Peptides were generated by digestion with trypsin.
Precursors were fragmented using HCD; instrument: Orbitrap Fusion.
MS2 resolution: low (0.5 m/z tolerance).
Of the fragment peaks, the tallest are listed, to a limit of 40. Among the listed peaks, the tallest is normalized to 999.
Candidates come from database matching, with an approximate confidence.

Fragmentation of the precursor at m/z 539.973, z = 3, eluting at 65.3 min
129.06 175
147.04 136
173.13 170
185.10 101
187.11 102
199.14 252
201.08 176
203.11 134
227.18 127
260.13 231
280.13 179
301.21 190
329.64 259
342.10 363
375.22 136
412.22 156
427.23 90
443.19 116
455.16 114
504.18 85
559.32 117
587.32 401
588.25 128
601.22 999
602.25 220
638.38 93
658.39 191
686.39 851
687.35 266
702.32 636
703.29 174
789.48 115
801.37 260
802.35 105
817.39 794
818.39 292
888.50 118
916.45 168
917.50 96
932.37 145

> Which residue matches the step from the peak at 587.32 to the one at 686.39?
The separation is 99.07, consistent with valine (V) at residue mass 99.07.

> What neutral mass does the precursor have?
Neutral mass = 3 × (m/z − 1.00728) = 1616.897 Da.

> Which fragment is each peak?
129.06 is y1-H2O; 147.04 is y1; 185.10 is b2; 260.13 is y2; 301.21 is y5^2; 375.22 is y3; 504.18 is y4; 559.32 is a5; 587.32 is b5; 588.25 is b5 iso1; 601.22 is y5; 602.25 is y5 iso1; 658.39 is a6; 686.39 is b6; 687.35 is b6 iso1; 702.32 is y6; 703.29 is y6 iso1; 801.37 is y7; 802.35 is y7 iso1; 817.39 is b7; 818.39 is b7 iso1; 916.45 is b8; 917.50 is b8 iso1; 932.37 is y8

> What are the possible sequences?
AIRFVVMVTPEDLK (almost certain)